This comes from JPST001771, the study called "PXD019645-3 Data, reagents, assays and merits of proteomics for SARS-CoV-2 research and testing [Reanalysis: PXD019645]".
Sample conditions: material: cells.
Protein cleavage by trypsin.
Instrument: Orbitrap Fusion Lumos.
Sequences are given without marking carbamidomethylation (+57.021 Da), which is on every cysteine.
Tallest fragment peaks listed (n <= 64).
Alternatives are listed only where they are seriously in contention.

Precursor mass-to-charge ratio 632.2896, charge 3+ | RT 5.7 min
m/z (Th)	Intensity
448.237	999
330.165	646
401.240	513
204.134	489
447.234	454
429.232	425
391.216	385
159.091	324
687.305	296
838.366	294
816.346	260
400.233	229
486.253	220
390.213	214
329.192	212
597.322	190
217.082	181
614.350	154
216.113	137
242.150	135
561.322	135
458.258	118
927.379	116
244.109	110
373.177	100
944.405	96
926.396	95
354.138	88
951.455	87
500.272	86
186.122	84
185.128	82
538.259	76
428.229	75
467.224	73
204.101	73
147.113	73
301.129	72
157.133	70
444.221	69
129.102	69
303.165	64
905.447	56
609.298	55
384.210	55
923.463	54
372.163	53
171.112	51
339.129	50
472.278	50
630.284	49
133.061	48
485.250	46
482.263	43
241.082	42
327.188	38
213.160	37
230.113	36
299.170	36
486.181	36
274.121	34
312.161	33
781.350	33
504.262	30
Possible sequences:
1. SEHLAAGDGLQEGGEDGPR (high)
Modified residues: none | Chemical formula: C76H119N25O32 | Mass error: +0.9 ppm | Explained intensity: 23% | Backbone bonds with an ion: 13 of 18 | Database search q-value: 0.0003 | Order not shown by the fragments: S1-E2, G7-D8, G14-E15, G17-R19
Marked peaks:
mz,ion
329.19,y3
444.22,y4
630.28,y6
687.31,y7
816.35,y8
944.41,y9
217.08,b2
354.14,b3
467.22,b4
538.26,b5
609.30,b6
781.35,b8
838.37,b9
951.46,b10
926.40,y9-H2O
927.38,y9-NH3
923.46,a10
299.17,int. GLQ